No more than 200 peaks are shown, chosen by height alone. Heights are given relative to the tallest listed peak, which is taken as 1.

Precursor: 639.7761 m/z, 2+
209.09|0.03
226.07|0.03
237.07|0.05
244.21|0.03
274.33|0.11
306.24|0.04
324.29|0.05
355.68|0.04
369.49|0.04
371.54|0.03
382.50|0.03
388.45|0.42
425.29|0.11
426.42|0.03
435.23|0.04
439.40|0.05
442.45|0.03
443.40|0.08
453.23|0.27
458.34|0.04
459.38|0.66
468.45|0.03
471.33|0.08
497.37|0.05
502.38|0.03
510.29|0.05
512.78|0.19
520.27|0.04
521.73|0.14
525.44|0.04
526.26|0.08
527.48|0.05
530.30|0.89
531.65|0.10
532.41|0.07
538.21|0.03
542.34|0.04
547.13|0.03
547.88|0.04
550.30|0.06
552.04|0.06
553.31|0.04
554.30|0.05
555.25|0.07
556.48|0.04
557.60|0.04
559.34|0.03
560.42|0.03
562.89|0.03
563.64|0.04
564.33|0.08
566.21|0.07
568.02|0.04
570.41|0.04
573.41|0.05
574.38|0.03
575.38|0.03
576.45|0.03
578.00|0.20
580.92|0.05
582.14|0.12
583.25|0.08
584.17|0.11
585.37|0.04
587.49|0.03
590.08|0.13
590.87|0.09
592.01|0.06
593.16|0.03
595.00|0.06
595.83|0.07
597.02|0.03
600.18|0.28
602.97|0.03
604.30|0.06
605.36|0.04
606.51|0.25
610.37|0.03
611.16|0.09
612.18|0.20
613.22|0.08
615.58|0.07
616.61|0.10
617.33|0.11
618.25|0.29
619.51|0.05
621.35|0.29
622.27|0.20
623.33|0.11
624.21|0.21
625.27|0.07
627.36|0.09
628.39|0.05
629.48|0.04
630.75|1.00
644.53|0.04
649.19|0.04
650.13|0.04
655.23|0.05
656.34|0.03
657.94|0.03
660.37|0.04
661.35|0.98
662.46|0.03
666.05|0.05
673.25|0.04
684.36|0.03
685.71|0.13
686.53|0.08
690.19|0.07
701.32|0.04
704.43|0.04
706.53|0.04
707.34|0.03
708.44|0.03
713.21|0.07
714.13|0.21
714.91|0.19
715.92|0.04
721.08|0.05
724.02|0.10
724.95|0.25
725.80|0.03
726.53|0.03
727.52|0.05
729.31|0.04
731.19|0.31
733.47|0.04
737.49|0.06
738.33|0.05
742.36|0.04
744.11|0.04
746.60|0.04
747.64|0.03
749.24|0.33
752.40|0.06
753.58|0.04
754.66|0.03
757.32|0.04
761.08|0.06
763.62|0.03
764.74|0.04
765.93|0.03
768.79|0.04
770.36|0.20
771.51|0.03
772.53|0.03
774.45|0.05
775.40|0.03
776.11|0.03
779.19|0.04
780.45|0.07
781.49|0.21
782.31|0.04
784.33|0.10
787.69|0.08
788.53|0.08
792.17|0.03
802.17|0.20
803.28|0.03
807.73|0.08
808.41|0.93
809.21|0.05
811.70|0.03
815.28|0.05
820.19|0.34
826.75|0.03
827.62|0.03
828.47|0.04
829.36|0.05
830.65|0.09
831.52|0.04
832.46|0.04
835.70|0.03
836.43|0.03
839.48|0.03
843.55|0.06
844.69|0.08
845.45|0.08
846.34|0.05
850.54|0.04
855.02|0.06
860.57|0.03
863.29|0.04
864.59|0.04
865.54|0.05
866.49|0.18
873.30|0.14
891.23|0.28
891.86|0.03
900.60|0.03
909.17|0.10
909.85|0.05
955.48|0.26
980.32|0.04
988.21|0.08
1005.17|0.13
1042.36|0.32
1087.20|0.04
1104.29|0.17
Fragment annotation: {"274.33": "y2 +VR", "459.38": "y4 +AN", "530.30": "y5 +A", "661.35": "y6 +M", "808.41": "y7 +F", "955.48": "y8 +F", "1042.36": "y9 +S", "521.73": "y9++", "237.07": "b2 +SC[Methylthio]", "618.25": "b5 +SFF", "749.24": "b6 +M", "820.19": "b7 +A", "891.23": "b8 +A", "1104.29": "b10 +NV", "600.18": "b5-H2O", "731.19": "b6-H2O", "873.30": "b8-H2O", "209.09": "a2", "630.75": "parent-H2O++", "662.46": "y6 isotope"}
Best candidate: SC[Methylthio]SFFMAANVR (high, 99%)
Modifications: methylthio (MMTS) blocking on C2
Monoisotopic mass: 1277.5355 Da
Precursor mass error: +1.7 ppm
Explained intensity: 38%
From protein: Acetyl-CoA hydrolase (BEMITA_LOCUS14144, A0A9P0AP05)
Organism: Bemisia tabaci
Observed mass: 1277.538 Da

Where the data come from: Sample origin: Bemisia tabaci. Conditions of this sample: material: whole adult insects; medium: cotton seedlings. Cleavage enzyme: trypsin. For these measurements the instrument was LTQ Orbitrap Velos. Fragment m/z values are accurate only to about 0.5.